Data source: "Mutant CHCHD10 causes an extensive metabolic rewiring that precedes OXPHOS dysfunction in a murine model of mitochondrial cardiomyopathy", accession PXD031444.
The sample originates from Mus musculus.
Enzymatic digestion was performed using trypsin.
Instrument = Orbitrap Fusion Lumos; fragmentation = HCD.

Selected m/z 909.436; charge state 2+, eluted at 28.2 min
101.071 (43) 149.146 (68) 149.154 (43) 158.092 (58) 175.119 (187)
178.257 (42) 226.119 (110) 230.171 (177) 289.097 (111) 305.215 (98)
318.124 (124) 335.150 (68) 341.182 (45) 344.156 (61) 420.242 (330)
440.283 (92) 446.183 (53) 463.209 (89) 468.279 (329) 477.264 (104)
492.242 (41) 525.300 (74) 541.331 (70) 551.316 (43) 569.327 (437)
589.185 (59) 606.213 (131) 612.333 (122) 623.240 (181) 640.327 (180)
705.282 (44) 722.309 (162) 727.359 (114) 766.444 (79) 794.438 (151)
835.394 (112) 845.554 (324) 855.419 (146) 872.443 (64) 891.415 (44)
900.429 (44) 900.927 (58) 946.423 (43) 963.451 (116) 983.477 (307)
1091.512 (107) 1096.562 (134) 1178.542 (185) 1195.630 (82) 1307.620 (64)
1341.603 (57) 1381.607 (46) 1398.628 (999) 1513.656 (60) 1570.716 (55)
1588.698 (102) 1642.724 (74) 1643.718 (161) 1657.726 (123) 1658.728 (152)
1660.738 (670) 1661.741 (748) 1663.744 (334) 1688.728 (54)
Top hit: (tmtpro)-DGYSQQIVC(cam)QC(cam)R
Reliability: almost certain
Modifications: a TMTpro tag on the N-terminus, carbamidomethylation on C9 and carbamidomethylation on C11; Calculated mass: 1816.8521 Da; Share of listed intensity explained: 49%; Backbone bonds with an ion: 11 of 11; Source protein: Laminin subunit beta-2 (Lamb2, Q61292); Position in protein: 947-958; Observed mass: 1816.857 Da; Order taken from the database: none
Fragment annotation: 175.119 = y1+, 335.150 = y2+, 463.209 = y3+, 623.240 = y4+, 722.309 = y5+, 835.394 = y6+, 963.451 = y7+, 1091.512 = y8+, 1178.542 = y9+, 1341.603 = y10+, 1398.628 = y11+, 420.242 = b1+, 477.264 = b2+, 640.327 = b3+, 727.359 = b4+, 855.419 = b5+, 983.477 = b6+, 1096.562 = b7+, 1195.630 = b8+, 158.092 = y1-NH3+, 318.124 = y2-NH3+, 446.183 = y3-NH3+, 606.213 = y4-NH3+, 705.282 = y5-NH3+, 946.423 = y7-NH3+, 1381.607 = y11-NH3+, 612.333 = a3+, 900.429 = parent-H2O++, 900.927 = parent-NH3++, 289.097 = C(cam)Q internal, 344.156 = SQQ internal, 101.071 = Imm-Q, 305.215 = whole tag